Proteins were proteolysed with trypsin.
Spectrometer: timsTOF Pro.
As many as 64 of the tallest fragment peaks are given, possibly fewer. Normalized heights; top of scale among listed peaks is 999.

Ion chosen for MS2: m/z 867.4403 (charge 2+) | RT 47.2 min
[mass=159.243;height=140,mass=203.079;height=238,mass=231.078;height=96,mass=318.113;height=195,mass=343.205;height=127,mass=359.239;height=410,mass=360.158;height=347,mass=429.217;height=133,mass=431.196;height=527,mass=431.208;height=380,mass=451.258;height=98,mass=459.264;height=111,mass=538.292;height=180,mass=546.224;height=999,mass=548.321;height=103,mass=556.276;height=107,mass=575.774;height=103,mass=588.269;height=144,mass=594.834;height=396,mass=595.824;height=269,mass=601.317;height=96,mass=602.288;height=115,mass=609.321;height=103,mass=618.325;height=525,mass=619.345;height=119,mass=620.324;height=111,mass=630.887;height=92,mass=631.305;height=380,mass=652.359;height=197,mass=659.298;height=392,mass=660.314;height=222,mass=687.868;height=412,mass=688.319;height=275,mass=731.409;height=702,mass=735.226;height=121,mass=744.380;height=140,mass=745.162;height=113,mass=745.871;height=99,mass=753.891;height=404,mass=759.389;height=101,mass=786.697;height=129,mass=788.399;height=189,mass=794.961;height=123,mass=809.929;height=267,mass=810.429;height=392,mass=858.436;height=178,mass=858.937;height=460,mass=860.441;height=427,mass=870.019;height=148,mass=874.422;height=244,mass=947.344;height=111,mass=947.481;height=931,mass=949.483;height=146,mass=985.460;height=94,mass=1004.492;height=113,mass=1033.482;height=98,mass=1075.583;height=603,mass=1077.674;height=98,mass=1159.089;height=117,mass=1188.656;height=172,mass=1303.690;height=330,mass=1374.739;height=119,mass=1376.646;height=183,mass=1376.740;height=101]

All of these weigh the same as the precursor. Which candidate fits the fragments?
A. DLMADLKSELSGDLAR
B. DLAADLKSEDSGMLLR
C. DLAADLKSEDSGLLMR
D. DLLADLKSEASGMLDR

Select A (DLMADLKSELSGDLAR). Matched b and y fragment ions: 20 for A, 1 for B, 1 for C and 1 for D.

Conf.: 99%
Peak annotations: 318.113 (internal-MAD), 359.239 (y3+), 360.158 (b3+), 431.196 (b4+), 538.292 (y10++), 546.224 (b5+), 594.834 (y11++), 602.288 (b11++), 618.325 (y6+), 659.298 (b6+), 687.868 (y13++), 688.319 (b13++), 731.409 (y7+), 744.380 (y14-H2O++), 809.929 (y15++), 810.429 (y15++ M+1), 858.436 (precursor-H2O++), 858.937 (precursor-NH3++), 860.441 (y8+), 874.422 (b8+), 947.481 (y9+), 985.460 (b9-H2O+), 1075.583 (y10+), 1188.656 (y11+), 1303.690 (y12+), 1374.739 (y13+)